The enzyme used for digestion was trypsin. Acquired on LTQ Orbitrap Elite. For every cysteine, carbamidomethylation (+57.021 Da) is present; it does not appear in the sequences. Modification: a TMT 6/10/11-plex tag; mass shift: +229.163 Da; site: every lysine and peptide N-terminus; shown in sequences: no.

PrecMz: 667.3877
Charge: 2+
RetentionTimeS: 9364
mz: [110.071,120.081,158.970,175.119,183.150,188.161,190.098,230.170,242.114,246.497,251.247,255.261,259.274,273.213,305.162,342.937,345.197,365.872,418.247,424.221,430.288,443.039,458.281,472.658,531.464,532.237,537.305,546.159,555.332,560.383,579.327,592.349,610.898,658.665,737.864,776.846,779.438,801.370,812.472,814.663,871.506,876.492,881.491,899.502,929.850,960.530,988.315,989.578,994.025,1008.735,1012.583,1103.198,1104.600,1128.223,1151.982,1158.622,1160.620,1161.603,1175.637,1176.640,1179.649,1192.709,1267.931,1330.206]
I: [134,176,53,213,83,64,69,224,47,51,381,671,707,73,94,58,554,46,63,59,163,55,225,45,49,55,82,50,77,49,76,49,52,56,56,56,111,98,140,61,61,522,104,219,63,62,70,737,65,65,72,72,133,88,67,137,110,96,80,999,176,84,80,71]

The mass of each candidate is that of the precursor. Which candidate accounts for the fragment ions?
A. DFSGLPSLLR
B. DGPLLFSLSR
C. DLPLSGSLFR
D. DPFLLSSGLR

It is C, DLPLSGSLFR. Matching b and y ions: 3 for A, 3 for B, 11 for C and 3 for D.

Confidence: 99%
Explained peaks: 989.58 -> y9 | 345.20 -> b1 | 876.49 -> y8 | 458.28 -> b2 | 230.17 -> whole tag | 899.50 -> b7 | 175.12 -> y1 | 120.08 -> immonium F | 430.29 -> a2 | 812.47 -> b6 | 779.44 -> y7 | 881.49 -> b7-H2O | 305.16 -> y2-NH3 | 555.33 -> b3 | 579.33 -> y5 | 1012.58 -> b8 | 418.25 -> y3-NH3 | 871.51 -> a7